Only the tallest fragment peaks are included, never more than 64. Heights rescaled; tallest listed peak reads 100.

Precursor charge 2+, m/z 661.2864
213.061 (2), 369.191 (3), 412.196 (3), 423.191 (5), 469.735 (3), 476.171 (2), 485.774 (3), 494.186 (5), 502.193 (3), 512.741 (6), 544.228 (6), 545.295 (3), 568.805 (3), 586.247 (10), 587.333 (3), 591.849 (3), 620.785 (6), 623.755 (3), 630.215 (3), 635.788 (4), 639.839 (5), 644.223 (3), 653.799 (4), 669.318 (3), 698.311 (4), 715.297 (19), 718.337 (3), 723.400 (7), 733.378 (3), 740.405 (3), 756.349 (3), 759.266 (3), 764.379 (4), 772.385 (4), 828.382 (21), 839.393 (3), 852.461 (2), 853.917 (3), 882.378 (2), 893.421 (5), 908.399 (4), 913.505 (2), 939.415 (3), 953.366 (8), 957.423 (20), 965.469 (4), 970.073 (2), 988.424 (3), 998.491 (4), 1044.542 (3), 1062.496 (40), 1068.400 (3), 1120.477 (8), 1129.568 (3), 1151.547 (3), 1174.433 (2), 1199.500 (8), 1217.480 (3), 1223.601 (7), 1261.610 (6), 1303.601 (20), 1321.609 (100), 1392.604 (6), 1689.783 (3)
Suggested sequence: NSYEIEYM[Oxidation]EK
Est. probability: 99%
Elemental formula: C57H84N12O22S
Theoretical neutral mass: 1320.5544 Da
Mass error: +2.9 ppm
Matched intensity: 23%
Cleavages seen: 6 of 9
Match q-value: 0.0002
Protein's organism: Homo sapiens
Observed mass: 1320.558 Da
Order taken from the database: N1-S2, M8-K10
Explained peaks: 423.191 (y3 +M[Oxidation]EK), 586.247 (y4 +Y), 715.297 (y5 +E), 828.382 (y6 +I), 957.423 (y7 +E), 1120.477 (y8 +Y), 494.186 (b4), 764.379 (y6-64), 893.421 (y7-64), 939.415 (y7-18), 476.171 (b4-18)

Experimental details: This one is from Homo sapiens. Conditions of this sample: material: esophageal biopsy. Protease for the digest: trypsin. Acquisition was done on timsTOF Pro 2.